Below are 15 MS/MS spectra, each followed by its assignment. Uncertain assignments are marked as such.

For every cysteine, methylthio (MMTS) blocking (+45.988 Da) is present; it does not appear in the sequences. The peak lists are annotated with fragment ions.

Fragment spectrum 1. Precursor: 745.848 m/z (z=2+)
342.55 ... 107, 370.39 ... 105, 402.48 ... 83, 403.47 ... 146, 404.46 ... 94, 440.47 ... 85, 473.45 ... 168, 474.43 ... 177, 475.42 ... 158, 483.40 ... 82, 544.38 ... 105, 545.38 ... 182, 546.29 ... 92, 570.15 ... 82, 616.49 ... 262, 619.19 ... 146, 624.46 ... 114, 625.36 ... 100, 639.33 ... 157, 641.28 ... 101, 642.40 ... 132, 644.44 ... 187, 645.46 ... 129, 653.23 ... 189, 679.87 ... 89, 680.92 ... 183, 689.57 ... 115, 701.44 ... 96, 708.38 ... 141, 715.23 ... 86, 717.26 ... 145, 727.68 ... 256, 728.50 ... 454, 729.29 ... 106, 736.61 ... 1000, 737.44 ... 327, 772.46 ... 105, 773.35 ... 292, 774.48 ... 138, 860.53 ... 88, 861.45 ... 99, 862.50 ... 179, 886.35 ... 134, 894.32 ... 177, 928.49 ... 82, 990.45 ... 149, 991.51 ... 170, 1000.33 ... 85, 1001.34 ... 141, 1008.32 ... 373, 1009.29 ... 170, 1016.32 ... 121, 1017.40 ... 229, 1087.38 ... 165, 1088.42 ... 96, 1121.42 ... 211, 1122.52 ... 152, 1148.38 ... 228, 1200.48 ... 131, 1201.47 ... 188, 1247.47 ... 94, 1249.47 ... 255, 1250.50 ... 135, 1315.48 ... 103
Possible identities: unassigned

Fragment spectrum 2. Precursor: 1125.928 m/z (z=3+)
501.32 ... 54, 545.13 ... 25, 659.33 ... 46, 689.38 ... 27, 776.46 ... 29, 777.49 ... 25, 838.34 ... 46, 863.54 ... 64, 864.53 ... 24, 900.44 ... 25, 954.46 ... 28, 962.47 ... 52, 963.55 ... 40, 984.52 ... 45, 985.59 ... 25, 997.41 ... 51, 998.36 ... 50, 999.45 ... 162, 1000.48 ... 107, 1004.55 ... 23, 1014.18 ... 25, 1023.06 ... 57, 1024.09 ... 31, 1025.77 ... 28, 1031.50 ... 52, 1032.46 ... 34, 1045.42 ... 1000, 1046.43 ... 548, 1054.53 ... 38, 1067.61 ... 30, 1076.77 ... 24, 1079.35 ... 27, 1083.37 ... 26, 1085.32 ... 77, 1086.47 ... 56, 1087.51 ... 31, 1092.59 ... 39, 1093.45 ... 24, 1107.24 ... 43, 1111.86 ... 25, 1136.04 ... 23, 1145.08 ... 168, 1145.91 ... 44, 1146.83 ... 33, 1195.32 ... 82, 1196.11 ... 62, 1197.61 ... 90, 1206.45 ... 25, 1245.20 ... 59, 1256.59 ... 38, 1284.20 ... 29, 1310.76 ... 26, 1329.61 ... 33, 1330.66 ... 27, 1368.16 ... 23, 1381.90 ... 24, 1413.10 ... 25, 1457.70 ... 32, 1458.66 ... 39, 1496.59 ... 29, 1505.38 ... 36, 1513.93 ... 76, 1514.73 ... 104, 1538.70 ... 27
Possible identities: unknown

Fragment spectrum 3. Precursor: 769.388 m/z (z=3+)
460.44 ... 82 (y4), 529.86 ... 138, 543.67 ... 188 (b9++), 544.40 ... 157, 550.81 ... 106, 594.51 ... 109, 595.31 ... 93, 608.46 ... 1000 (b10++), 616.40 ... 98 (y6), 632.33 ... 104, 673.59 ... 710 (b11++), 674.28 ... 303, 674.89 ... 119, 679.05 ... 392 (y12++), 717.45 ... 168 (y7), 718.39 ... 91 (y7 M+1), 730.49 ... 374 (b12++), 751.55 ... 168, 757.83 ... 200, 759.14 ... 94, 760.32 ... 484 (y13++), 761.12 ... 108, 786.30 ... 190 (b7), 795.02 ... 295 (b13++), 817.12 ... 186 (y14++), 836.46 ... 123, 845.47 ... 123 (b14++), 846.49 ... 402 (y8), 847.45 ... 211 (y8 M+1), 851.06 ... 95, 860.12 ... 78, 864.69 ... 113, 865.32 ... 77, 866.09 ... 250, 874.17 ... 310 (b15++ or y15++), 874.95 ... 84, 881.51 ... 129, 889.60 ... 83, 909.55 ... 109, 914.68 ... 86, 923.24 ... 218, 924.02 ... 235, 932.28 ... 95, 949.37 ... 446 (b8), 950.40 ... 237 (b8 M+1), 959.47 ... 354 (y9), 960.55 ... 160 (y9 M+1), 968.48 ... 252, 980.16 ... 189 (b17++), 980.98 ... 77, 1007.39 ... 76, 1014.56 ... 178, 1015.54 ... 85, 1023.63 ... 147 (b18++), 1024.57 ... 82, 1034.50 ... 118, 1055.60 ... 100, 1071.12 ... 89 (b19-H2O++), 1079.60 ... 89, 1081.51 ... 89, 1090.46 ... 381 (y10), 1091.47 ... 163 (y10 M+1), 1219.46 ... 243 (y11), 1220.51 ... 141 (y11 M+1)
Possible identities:
#1 TREGNDLYHEMIETGVISLK at M+1	0.90
Calculated mass: 2304.1420 Da
Backbone bonds with an ion: 12 of 19
Residues the ladder does not order: T1-D6, G15-V16, L19-K20

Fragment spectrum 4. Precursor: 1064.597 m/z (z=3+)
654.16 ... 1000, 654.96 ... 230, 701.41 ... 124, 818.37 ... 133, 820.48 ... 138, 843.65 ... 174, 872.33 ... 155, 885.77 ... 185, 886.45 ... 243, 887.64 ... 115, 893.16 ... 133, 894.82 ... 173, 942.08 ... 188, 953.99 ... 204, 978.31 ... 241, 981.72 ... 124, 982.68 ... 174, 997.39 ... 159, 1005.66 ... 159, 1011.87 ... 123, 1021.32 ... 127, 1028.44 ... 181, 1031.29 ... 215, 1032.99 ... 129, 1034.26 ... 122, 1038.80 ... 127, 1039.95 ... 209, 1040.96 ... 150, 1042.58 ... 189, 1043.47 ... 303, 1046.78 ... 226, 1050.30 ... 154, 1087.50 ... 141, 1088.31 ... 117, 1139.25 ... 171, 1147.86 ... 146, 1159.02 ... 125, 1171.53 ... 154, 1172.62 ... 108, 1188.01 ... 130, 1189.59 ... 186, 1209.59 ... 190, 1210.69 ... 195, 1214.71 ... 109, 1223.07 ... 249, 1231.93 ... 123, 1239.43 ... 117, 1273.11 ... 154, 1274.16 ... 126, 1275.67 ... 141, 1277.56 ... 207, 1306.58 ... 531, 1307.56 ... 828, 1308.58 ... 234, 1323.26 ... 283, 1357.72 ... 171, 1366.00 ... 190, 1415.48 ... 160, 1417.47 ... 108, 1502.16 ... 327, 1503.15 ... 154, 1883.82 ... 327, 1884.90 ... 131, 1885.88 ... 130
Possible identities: unassigned

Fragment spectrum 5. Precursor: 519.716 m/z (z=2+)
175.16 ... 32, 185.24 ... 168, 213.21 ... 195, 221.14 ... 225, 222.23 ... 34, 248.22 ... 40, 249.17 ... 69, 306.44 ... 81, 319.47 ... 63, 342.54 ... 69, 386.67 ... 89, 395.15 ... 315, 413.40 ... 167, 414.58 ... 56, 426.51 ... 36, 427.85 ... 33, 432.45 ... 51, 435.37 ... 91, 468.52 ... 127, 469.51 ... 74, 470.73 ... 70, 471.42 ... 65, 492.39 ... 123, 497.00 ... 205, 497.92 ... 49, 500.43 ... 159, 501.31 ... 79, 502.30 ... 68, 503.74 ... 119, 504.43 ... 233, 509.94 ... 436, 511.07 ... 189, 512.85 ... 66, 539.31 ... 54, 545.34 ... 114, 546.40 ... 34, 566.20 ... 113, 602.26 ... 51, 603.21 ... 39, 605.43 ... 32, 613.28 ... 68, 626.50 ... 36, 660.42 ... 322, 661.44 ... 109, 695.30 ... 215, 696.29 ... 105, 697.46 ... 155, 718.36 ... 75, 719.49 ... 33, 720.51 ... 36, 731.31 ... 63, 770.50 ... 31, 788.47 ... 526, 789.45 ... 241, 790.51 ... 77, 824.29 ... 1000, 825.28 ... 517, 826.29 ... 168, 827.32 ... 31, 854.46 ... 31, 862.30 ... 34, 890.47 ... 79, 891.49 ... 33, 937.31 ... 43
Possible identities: no confident match

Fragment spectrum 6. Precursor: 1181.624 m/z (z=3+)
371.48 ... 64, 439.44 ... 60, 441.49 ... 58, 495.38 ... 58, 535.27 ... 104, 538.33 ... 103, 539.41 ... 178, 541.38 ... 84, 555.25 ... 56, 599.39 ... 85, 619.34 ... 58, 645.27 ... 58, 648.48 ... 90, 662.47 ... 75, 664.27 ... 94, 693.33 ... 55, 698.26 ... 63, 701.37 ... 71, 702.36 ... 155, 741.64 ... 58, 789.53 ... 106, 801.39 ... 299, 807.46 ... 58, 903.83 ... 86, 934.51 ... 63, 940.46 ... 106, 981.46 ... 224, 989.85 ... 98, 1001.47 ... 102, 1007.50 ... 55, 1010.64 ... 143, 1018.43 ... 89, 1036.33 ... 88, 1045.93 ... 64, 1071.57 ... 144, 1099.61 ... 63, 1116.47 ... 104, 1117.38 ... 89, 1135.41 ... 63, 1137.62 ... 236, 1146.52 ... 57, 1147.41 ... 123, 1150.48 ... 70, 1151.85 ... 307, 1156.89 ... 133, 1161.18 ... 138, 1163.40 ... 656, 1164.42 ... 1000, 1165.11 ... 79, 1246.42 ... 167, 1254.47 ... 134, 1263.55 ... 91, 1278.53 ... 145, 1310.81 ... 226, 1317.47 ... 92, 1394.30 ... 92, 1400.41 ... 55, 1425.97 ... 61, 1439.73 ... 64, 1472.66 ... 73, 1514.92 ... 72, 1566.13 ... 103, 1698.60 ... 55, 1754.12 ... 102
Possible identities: unknown

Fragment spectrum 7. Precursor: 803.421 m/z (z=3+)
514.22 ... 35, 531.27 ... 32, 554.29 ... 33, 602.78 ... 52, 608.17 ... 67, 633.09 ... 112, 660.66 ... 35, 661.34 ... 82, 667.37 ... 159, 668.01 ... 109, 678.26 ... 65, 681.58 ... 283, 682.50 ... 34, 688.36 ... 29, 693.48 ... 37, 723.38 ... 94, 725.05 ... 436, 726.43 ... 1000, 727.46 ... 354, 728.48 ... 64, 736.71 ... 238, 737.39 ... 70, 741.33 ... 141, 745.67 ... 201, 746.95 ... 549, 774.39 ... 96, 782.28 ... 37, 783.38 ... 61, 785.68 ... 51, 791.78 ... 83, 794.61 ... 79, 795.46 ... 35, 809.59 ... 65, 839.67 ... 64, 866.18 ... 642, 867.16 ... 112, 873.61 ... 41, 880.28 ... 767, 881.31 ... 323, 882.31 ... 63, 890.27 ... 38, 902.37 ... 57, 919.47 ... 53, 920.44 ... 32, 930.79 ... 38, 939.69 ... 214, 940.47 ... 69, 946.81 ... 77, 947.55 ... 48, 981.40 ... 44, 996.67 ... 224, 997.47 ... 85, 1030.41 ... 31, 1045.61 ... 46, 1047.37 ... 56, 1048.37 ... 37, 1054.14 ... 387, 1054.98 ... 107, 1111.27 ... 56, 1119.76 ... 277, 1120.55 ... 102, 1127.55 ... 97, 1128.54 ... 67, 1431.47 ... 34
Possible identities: no confident match

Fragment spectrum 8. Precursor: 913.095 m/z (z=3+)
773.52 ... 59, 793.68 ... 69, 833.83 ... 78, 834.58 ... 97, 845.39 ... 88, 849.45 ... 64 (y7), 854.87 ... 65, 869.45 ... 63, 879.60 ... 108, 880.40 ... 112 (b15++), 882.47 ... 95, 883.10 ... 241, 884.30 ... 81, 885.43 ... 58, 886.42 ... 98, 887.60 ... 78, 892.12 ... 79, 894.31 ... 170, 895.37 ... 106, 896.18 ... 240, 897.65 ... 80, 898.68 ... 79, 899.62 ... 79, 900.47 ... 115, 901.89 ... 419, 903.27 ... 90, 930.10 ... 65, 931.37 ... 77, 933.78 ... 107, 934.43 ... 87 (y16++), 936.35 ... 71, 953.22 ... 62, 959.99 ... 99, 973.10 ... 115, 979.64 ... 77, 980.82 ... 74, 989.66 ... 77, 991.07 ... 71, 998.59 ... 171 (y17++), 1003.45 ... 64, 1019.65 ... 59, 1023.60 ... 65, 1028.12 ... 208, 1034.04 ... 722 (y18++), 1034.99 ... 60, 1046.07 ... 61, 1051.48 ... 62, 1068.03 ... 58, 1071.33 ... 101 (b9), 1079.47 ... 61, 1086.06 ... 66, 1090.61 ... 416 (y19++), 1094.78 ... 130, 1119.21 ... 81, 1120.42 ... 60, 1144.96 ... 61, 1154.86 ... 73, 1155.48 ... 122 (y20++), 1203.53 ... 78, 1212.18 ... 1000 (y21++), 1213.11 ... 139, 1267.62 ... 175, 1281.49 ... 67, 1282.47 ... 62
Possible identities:
#1 WQNEIAETVFDAINQEADKMEQK	0.90
Calculated mass: 2736.2701 Da
Backbone bonds with an ion: 9 of 22
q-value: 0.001
Residues the ladder does not order: W1-Q2, T8-V9, F10-Q15, A17-K23

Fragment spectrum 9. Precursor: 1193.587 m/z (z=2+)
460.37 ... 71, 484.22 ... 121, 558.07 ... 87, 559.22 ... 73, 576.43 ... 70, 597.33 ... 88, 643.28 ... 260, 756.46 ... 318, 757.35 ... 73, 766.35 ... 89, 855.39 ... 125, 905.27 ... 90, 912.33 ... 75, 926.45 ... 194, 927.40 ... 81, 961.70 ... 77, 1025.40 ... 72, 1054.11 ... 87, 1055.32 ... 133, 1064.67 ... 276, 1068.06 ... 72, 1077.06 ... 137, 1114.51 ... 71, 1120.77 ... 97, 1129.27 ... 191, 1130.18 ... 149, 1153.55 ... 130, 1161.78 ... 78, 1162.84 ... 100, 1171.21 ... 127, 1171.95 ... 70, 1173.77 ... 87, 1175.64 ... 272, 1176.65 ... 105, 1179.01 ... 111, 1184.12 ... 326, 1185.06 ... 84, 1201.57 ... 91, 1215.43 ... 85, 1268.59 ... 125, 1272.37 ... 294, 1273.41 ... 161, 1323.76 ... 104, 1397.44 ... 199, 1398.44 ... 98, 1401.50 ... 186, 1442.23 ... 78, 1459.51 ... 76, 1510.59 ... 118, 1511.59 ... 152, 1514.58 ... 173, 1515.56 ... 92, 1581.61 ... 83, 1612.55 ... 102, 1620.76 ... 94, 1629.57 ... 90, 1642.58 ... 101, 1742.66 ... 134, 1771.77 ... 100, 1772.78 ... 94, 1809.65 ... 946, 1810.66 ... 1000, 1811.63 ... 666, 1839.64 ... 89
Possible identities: not identified

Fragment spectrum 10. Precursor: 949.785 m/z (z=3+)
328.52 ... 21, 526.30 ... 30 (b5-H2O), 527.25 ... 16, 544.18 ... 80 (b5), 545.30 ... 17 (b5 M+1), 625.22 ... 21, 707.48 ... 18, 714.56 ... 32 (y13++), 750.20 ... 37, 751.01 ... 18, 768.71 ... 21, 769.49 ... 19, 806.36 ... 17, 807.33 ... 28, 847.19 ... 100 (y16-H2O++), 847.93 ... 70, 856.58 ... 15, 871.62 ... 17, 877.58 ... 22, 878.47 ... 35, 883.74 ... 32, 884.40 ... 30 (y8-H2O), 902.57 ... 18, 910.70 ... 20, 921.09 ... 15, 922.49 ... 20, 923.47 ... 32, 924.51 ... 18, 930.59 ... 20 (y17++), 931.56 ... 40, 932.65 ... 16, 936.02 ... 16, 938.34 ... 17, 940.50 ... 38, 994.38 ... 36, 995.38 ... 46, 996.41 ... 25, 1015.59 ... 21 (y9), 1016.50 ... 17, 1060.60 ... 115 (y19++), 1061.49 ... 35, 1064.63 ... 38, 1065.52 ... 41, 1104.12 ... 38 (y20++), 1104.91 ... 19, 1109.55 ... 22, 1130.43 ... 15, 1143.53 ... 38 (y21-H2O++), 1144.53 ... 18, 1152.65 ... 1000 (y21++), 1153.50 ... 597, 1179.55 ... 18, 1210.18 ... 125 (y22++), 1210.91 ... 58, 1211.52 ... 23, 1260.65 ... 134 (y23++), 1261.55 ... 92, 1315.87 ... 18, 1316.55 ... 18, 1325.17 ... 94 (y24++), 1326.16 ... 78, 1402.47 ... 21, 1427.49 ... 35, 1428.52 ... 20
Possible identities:
#1 VVETDPSPYCIVAPDTVIHFEGDAVK	0.45
#2 VVETDPSPYCLVAPDTVIHFEGDAVK	0.45
These differ only by I and L, which have the same mass.

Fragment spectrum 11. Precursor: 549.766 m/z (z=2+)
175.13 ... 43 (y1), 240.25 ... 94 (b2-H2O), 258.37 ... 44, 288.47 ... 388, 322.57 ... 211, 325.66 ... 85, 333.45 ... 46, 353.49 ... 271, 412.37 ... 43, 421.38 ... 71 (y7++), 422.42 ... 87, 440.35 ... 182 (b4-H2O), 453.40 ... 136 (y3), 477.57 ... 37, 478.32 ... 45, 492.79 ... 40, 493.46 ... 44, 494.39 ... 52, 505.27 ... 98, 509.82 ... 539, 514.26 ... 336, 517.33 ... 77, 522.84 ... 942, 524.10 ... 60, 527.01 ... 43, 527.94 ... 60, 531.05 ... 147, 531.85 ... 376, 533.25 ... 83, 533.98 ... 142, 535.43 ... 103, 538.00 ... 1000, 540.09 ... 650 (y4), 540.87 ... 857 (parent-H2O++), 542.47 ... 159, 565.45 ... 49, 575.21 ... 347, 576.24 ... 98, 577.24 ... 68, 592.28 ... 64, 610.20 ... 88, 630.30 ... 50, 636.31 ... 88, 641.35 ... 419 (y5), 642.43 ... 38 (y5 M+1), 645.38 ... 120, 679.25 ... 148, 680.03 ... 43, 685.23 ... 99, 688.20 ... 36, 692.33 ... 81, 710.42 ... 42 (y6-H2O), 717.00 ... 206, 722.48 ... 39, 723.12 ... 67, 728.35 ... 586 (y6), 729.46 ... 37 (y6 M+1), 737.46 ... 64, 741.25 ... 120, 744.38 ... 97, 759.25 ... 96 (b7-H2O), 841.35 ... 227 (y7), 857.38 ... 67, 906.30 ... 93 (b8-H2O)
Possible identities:
#1 EQLSTSMFR	0.99
Calculated mass: 1097.5175 Da
Backbone bonds with an ion: 6 of 8
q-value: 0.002
Residues the ladder does not order: E1-Q2, M7-F8

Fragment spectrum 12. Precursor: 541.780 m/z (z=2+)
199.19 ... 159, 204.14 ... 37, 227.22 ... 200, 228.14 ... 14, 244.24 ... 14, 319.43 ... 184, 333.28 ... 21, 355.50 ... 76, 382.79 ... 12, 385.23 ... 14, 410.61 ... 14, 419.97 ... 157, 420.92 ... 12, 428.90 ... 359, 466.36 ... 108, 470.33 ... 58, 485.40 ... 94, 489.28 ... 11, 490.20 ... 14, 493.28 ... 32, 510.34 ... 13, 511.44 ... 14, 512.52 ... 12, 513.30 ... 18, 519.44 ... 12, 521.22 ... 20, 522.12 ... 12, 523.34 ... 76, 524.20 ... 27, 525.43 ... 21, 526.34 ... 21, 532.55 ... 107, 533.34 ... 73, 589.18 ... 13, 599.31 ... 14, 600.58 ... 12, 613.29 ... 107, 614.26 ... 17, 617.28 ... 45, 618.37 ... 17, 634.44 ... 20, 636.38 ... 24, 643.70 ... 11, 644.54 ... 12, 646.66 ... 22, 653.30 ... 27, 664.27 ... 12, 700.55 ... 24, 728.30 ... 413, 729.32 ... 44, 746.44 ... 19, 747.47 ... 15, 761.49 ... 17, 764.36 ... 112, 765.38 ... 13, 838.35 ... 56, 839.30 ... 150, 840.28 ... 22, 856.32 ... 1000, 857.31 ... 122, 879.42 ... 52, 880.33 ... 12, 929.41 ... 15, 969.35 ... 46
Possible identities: unidentified

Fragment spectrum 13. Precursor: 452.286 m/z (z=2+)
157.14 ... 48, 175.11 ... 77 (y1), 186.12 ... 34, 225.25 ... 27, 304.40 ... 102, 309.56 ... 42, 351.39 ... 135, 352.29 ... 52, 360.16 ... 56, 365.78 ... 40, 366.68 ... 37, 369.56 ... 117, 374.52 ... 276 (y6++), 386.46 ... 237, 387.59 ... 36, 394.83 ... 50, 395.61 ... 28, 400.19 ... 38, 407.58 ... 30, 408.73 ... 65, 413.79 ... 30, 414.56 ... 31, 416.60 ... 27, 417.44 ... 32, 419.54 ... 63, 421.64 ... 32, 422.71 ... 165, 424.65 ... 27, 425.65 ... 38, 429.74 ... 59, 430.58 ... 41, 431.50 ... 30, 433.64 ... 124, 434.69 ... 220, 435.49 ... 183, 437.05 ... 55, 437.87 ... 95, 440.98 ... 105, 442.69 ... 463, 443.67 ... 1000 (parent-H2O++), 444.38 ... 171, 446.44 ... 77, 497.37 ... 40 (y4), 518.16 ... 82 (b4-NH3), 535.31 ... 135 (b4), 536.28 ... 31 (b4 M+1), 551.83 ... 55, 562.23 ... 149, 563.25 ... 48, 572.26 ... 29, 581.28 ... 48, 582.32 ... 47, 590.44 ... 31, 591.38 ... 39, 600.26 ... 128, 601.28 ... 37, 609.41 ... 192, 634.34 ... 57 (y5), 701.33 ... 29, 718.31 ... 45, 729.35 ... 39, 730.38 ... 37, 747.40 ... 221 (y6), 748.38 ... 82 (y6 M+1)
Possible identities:
#1 RLHKPPR	0.65

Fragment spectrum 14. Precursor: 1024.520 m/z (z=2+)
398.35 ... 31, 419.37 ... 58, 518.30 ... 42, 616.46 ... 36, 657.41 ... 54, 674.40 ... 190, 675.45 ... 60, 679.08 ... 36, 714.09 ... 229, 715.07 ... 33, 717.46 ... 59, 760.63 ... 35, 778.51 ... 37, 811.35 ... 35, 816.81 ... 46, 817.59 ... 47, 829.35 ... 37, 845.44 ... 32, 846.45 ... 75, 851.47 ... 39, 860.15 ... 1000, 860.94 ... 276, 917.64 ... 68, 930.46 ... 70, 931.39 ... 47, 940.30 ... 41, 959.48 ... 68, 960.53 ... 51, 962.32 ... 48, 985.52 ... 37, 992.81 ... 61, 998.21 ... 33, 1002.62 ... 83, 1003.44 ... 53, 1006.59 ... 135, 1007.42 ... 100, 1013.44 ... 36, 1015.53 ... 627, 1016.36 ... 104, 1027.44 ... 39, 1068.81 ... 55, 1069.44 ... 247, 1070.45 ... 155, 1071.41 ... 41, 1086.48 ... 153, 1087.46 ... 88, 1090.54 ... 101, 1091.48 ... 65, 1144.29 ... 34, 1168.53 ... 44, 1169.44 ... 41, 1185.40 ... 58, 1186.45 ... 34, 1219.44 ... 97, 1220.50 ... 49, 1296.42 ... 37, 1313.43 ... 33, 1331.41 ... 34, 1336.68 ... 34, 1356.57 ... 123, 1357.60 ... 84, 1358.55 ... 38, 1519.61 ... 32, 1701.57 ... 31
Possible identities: not identified

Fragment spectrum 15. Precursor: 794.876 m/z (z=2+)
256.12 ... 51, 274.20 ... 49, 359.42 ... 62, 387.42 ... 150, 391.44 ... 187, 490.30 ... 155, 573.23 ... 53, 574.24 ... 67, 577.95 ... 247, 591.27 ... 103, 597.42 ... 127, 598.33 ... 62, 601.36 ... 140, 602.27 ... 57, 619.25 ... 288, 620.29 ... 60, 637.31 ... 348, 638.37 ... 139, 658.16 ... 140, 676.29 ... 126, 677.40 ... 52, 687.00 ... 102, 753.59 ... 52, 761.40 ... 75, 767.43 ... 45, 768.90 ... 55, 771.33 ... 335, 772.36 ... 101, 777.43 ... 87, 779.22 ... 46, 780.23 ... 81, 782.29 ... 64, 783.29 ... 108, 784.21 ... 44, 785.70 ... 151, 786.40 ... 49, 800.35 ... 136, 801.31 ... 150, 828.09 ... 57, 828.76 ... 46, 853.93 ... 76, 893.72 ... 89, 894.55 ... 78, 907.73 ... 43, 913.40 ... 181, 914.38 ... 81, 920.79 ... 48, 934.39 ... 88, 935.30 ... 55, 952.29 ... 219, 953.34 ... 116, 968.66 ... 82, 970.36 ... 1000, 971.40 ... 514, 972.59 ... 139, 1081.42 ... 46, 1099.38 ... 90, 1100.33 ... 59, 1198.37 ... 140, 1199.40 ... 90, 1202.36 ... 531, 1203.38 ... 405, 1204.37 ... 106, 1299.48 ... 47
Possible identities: not identified

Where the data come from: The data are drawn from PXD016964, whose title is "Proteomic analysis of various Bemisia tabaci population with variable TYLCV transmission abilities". Sample organism: Bemisia tabaci. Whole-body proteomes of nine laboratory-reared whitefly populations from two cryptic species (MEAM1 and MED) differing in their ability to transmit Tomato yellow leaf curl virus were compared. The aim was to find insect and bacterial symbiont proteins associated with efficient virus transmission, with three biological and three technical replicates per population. The sample: material: whole adult insects; medium: cotton seedlings. Proteolysis was carried out with trypsin. Mass spectrometer: LTQ Orbitrap Velos. MS2 resolution: low (0.5 m/z tolerance).